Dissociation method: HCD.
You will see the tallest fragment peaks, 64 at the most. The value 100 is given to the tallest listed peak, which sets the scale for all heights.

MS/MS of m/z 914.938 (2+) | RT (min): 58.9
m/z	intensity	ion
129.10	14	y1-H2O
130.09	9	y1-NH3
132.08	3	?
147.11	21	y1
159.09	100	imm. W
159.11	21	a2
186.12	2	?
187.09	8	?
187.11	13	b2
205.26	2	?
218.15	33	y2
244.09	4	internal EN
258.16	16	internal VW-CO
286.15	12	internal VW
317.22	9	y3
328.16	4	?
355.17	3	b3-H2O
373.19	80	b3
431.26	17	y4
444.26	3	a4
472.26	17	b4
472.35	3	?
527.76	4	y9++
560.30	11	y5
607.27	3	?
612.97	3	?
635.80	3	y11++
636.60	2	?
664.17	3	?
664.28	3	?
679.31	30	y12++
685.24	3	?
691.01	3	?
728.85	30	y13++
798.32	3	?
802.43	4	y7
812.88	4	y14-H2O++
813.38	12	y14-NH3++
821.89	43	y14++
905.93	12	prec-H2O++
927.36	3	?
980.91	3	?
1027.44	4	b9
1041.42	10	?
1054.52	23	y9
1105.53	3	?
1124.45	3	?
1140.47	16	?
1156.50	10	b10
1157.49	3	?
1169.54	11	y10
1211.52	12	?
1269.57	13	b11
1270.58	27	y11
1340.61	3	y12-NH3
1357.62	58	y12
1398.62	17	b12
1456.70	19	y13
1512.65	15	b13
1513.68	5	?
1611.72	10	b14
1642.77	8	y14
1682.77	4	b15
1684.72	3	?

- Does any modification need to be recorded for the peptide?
  No, nothing to report.

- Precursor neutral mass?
  1827.861 Da, found by subtracting 1.00728 from the m/z and multiplying the difference by 2.

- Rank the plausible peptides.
  SVWVSTDHDEIENVAK - confident, 99%